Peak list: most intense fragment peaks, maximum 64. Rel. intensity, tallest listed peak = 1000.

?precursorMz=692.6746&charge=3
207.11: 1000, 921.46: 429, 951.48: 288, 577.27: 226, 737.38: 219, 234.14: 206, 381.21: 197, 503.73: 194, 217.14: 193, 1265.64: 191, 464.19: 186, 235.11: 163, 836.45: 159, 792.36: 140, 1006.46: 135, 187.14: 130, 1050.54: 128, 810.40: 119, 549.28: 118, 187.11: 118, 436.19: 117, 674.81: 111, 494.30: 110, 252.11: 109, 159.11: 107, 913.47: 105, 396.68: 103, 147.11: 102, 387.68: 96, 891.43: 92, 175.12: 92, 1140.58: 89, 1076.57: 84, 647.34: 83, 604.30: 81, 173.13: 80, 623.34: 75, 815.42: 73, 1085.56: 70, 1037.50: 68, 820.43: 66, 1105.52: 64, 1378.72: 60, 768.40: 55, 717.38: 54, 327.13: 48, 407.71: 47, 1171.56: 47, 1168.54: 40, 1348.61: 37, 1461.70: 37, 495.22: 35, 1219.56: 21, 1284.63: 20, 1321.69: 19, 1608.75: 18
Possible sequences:
* AYPDNHLSQVDVNELFSK (99%)
Modified residues: none
Elemental formula: C92H138N24O31
Theoretical neutral mass: 2074.9960 Da
Explained intensity: 56%
Backbone bonds with an ion: 13 of 17
Species: Mus musculus
Precursor neutral mass: 2075.002 Da
Stretches of unproven order: A1-Y2, P3-D4, N5-H6, S8-Q9
Fragment ions: 147.11: y1, 234.14: y2, 381.21: y3, 494.30: y4, 623.34: y5, 737.38: y6, 836.45: y7, 951.48: y8, 1050.54: y9, 1265.64: y11, 1378.72: y12, 815.42: y14^2, 921.46: y16^2, 235.11: b2, 207.11: a2, 252.11: int(NH), 327.13: int(PDN), 464.19: int(PDNH), 577.27: int(PDNHL)

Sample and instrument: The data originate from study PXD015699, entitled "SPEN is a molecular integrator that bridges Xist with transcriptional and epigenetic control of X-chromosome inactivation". Sample from Mus musculus. The study asks how the Xist-binding protein SPEN mediates gene silencing during X-chromosome loss of activity in mouse embryos and embryonic stem cells. Proteomics after GFP-trap pull-down from nuclear extracts was used to identify protein partners of SPEN's SPOC domain. Sample conditions: material: nuclear extract; extract: GFP-trap immunoprecipitate. Proteolytic enzyme: trypsin. Which instrument and fragmentation? Q Exactive HF-X and HCD.